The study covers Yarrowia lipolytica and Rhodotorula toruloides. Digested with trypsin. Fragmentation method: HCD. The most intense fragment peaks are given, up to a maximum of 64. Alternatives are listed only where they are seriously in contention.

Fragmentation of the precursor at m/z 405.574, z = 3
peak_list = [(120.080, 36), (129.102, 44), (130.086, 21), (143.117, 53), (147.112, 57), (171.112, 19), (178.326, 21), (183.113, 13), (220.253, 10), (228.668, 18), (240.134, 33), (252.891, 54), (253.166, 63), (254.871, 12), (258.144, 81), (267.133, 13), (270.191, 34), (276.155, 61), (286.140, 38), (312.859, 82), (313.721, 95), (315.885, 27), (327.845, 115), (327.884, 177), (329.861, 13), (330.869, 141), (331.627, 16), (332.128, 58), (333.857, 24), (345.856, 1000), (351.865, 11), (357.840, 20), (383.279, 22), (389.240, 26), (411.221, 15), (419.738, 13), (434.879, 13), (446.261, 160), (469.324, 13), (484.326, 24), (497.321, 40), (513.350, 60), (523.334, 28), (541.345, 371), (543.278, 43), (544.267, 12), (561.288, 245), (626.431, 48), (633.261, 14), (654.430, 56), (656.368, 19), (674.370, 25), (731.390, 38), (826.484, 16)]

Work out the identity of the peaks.
147.112 = y1 | 276.155 = y2 | 389.240 = y3 | 446.261 = y4 | 561.288 = y5 | 674.370 = y6 | 731.390 = y7 | 270.191 = b2 | 383.279 = b3 | 484.326 = b4 | 541.345 = b5 | 654.430 = b6 | 826.484 = b8 | 129.102 = y1-H2O | 130.086 = y1-NH3 | 258.144 = y2-H2O | 543.278 = y5-H2O | 544.267 = y5-NH3 | 656.368 = y6-H2O | 253.166 = b2-NH3 | 523.334 = b5-H2O | 513.350 = a5 | 626.431 = a6 | 286.140 = internal-GLD

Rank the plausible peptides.
LRLTGLDGLEK
Estimated probability: 0.99

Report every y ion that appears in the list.
y1, y2, y3, y4, y5, y6 and y7.

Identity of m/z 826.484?
m/z 826.484 is b8: the first 8 residues (LRLTGLDG), charge 1+.